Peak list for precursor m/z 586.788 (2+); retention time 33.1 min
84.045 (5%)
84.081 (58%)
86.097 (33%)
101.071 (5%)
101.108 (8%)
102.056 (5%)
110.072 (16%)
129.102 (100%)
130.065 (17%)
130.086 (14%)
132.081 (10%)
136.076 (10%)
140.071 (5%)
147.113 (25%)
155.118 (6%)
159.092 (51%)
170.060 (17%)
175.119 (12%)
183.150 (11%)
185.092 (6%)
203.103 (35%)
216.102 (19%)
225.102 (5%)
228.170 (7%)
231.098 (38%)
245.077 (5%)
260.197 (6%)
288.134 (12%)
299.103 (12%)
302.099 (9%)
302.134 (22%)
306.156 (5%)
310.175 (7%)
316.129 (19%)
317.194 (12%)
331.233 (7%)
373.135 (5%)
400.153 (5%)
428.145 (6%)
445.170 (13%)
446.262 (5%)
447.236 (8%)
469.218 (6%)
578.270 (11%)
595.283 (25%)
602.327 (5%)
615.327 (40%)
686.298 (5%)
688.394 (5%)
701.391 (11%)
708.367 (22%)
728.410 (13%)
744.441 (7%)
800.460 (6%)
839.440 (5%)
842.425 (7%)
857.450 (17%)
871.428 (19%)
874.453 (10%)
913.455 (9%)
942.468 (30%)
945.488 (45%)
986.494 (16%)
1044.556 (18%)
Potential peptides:
1. WEELPAHYK | 0.99
PTMs: none
Explained intensity: 48%
Cleavages seen: 7 of 8
Protein: TRAP dicarboxylate transporter-DctP subunit (Pden_0193, A1AYG5)
Position in protein: 253-261
Taxon: Paracoccus denitrificans
Precursor neutral mass: 1171.561 Da
Order not fixed by the main ion series: P5-A6
Peaks accounted for: 129.102: y1-H2O | 84.081: Imm-K-NH3 | 159.092: Imm-W | 615.327: y5 | 86.097: Imm-L/I | 147.113: y1 | 316.129: b2 | 857.450: y7 | 110.072: Imm-H | 986.494: y8 | 130.086: y1-NH3 | 728.410: y6 | 445.170: b3 | 288.134: a2 | 136.076: Imm-Y | 447.236: y3 | 101.108: Imm-K | 310.175: y2 | 469.218: PAHY internal | 839.440: y7-H2O | 306.156: PAH internal | 84.045: Imm-E-H2O | 102.056: Imm-E
Probable second peptide in the scan: KVAGELEDAIK (2+), giving 228.170: b2 | 260.197: y2 | 331.233: y3 | 446.262: y4 | 842.425: b8 | 874.453: y8 | 945.488: y9 | 1044.556: y10

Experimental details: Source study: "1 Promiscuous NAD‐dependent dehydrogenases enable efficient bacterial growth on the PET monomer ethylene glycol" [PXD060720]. Biological source: Paracoccus denitrificans SD1. The protease used was trypsin. Acquired on Orbitrap Exploris 480 with HCD.